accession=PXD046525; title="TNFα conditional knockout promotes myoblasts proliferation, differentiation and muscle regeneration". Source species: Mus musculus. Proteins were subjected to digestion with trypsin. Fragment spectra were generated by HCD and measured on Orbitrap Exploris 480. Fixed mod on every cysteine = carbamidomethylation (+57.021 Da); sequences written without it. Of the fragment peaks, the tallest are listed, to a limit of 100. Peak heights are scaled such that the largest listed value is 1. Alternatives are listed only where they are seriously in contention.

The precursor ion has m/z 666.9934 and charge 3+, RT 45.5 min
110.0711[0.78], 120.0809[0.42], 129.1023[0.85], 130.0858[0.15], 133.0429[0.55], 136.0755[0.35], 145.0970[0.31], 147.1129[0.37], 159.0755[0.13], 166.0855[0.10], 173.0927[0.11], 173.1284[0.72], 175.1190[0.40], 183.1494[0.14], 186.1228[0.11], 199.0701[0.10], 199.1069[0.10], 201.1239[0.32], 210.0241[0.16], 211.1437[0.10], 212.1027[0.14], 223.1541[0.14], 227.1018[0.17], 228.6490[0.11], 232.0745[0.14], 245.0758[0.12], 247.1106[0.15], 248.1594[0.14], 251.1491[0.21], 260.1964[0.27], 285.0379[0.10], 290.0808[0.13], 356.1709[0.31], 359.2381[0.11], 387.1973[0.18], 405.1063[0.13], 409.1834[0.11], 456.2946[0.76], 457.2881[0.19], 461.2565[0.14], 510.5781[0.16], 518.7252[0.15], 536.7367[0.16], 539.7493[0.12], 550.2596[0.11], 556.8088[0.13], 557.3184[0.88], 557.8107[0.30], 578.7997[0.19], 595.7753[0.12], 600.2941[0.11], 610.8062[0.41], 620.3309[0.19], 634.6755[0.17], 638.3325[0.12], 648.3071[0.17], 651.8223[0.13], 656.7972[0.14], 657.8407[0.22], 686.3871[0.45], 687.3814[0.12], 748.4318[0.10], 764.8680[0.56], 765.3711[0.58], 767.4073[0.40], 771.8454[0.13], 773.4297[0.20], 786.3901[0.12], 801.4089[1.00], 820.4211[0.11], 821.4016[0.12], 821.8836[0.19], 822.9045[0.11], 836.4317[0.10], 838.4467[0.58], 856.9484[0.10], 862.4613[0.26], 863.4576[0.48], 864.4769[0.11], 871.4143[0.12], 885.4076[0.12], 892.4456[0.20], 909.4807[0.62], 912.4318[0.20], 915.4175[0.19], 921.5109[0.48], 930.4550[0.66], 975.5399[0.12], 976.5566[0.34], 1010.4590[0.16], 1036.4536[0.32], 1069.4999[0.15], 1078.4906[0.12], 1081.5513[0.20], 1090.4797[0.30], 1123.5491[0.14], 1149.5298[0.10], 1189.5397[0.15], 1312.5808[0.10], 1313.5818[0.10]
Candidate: KLQSYFAACEDETPAIR
ID confidence: 99%
Modifications: only the fixed ones
Precursor mass error: +3.3 ppm
Matched intensity: 33%
Bonds covered: 11 of 16
Species: Mus musculus
Neutral mass: 1997.958 Da
Residues whose order the peaks leave open: K1-S4, E12-T13, A15-I16
Peak assignments: 175.1190 y1, 359.2381 y3, 456.2946 y4, 228.6490 y4++, 686.3871 y6, 801.4089 y7, 930.4550 y8, 1090.4797 y9, 771.8454 y13++, 620.3309 b5, 767.4073 b6, 838.4467 b7, 909.4807 b8, 1069.4999 b9, 1313.5818 b11, 912.4318 y8-H2O, 536.7367 y9-H2O++, 820.4211 b7-H2O, 892.4456 b8-NH3, 405.1063 internal CED, 120.0809 imm. F, 133.0429 imm. C(cam), 136.0755 imm. Y